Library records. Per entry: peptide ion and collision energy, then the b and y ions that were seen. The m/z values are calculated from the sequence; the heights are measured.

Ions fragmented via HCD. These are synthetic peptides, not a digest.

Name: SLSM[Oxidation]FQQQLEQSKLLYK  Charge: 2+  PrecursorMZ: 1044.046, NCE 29
m/z:147.113 | int:27 | label:y1
m/z:201.123 | int:20 | label:b2
m/z:288.155 | int:19 | label:b3
m/z:310.176 | int:100 | label:y2
m/z:423.260 | int:67 | label:y3
m/z:435.191 | int:20 | label:b4
m/z:536.344 | int:38 | label:y4
m/z:582.259 | int:19 | label:b5
m/z:664.439 | int:12 | label:y5
m/z:710.318 | int:18 | label:b6
m/z:751.471 | int:44 | label:y6
m/z:826.954 | int:25 | label:y13²⁺
m/z:838.376 | int:14 | label:b7
m/z:879.530 | int:33 | label:y7
m/z:900.472 | int:16 | label:y14²⁺
m/z:943.988 | int:54 | label:y15²⁺
m/z:966.435 | int:13 | label:b8
m/z:1000.530 | int:16 | label:y16²⁺
m/z:1008.572 | int:63 | label:y8
m/z:1079.519 | int:15 | label:b9
m/z:1121.656 | int:41 | label:y9
m/z:1249.715 | int:35 | label:y10
m/z:1377.774 | int:49 | label:y11
m/z:1505.832 | int:30 | label:y12
m/z:1652.901 | int:24 | label:y13
m/z:1777.915 | int:14 | label:b15

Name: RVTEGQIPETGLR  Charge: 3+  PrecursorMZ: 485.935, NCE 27
m/z:175.119 | int:1 | label:y1
m/z:223.640 | int:1 | label:y4²⁺
m/z:243.637 | int:1 | label:b4²⁺
m/z:256.177 | int:1 | label:b2
m/z:272.148 | int:1 | label:b5²⁺
m/z:336.177 | int:4 | label:b6²⁺
m/z:336.687 | int:46 | label:y6²⁺
m/z:345.224 | int:2 | label:y3
m/z:357.224 | int:1 | label:b3
m/z:392.719 | int:1 | label:b7²⁺
m/z:393.229 | int:2 | label:y7²⁺
m/z:446.272 | int:10 | label:y4
m/z:485.769 | int:2 | label:y9²⁺
m/z:486.267 | int:10 | label:b4
m/z:543.289 | int:6 | label:b5
m/z:575.315 | int:7 | label:y5
m/z:671.347 | int:69 | label:b6
m/z:672.367 | int:100 | label:y6
m/z:784.431 | int:18 | label:b7
m/z:785.452 | int:9 | label:y7

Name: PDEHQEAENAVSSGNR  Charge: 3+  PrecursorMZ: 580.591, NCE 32
m/z:175.119 | int:6 | label:y1
m/z:213.087 | int:4 | label:b2
m/z:304.127 | int:3 | label:b5²⁺
m/z:346.183 | int:6 | label:y3
m/z:368.648 | int:7 | label:b6²⁺
m/z:404.167 | int:10 | label:b7²⁺
m/z:433.215 | int:18 | label:y4
m/z:468.688 | int:13 | label:b8²⁺
m/z:479.188 | int:4 | label:b4
m/z:520.247 | int:100 | label:y5
m/z:525.710 | int:45 | label:b9²⁺
m/z:561.228 | int:24 | label:b10²⁺
m/z:607.247 | int:6 | label:b5
m/z:619.316 | int:37 | label:y6
m/z:690.353 | int:9 | label:y7
m/z:736.290 | int:7 | label:b6
m/z:804.396 | int:7 | label:y8
m/z:807.327 | int:7 | label:b7
m/z:933.438 | int:3 | label:y9
m/z:936.369 | int:10 | label:b8
m/z:1050.412 | int:4 | label:b9
m/z:1121.449 | int:9 | label:b10

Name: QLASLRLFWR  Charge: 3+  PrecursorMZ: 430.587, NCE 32
m/z:175.119 | int:10 | label:y1
m/z:242.150 | int:1 | label:b2
m/z:254.637 | int:1 | label:y3²⁺
m/z:313.187 | int:1 | label:b3
m/z:361.198 | int:4 | label:y2
m/z:389.230 | int:4 | label:y5²⁺
m/z:445.772 | int:12 | label:y6²⁺
m/z:465.282 | int:1 | label:b8²⁺
m/z:489.288 | int:44 | label:y7²⁺
m/z:508.267 | int:7 | label:y3
m/z:524.806 | int:100 | label:y8²⁺
m/z:558.322 | int:1 | label:b9²⁺
m/z:581.348 | int:12 | label:y9²⁺
m/z:621.351 | int:9 | label:y4

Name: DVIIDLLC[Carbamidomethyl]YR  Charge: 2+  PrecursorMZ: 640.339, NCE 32
m/z:175.119 | int:6 | label:y1
m/z:215.103 | int:68 | label:b2
m/z:328.187 | int:35 | label:b3
m/z:338.182 | int:6 | label:y2
m/z:441.271 | int:3 | label:b4
m/z:476.750 | int:1 | label:y7²⁺
m/z:498.213 | int:23 | label:y3
m/z:556.298 | int:5 | label:b5
m/z:611.297 | int:28 | label:y4
m/z:669.382 | int:2 | label:b6
m/z:724.381 | int:41 | label:y5
m/z:782.466 | int:1 | label:b7
m/z:839.408 | int:100 | label:y6
m/z:952.492 | int:86 | label:y7
m/z:1065.576 | int:27 | label:y8

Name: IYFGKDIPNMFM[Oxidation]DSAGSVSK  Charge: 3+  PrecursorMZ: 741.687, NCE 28
m/z:147.113 | int:36 | label:y1
m/z:234.145 | int:22 | label:y2
m/z:277.155 | int:54 | label:b2
m/z:449.203 | int:14 | label:y9²⁺
m/z:477.267 | int:16 | label:y5
m/z:522.737 | int:13 | label:y10²⁺
m/z:524.777 | int:12 | label:b9²⁺
m/z:635.336 | int:37 | label:y7
m/z:693.805 | int:40 | label:y13²⁺
m/z:724.366 | int:44 | label:b6
m/z:750.347 | int:72 | label:y14²⁺
m/z:750.363 | int:72 | label:y8
m/z:837.451 | int:72 | label:b7
m/z:897.398 | int:87 | label:y9
m/z:900.419 | int:28 | label:y17²⁺
m/z:973.953 | int:96 | label:y18²⁺
m/z:1044.467 | int:39 | label:y10
m/z:1048.546 | int:43 | label:b9
m/z:1055.485 | int:100 | label:y19²⁺
m/z:1179.587 | int:15 | label:b10
m/z:1386.603 | int:14 | label:y13